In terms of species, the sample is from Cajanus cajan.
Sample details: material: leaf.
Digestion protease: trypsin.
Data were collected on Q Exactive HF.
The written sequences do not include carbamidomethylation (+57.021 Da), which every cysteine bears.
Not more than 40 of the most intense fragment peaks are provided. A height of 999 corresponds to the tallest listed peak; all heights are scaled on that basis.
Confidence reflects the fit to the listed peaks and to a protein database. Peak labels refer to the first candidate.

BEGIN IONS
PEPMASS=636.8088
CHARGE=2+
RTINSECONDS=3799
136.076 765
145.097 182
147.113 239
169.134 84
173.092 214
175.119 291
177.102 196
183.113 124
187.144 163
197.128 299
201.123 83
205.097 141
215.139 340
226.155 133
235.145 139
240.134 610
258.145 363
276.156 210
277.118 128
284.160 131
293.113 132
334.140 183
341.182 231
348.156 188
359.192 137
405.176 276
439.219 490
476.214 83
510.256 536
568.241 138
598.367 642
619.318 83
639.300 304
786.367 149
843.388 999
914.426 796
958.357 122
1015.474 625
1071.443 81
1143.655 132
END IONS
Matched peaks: y1 147.113 | y2 276.156 | y3 439.219 | y4 510.256 | y5 639.300 | y6 786.367 | y7 843.388 | y8 914.426 | y9 1015.474 | b3 258.145 | b4 359.192 | b3-H2O 240.134 | b4-H2O 341.182 | int. TA-CO 145.097 | int. TA 173.092 | int. GF-CO 177.102 | int. SL-H2O 183.113 | int. LT-CO 187.144 | int. LT-H2O 197.128 | int. SL 201.123 | int. GF 205.097 | int. LT 215.139 | int. FE 277.118 | int. YE 293.113 | int. GFE 334.140 | int. FEA 348.156 | int. AGFE 405.176 | immonium Y 136.076
Best match: GSLTAGFEAYEK (almost certain)
Molecular formula: C57H85N13O20
Error: -0.3 ppm
Share of listed intensity explained: 82%
Backbone bonds with an ion: 9 of 11
Observed mass: 1271.603 Da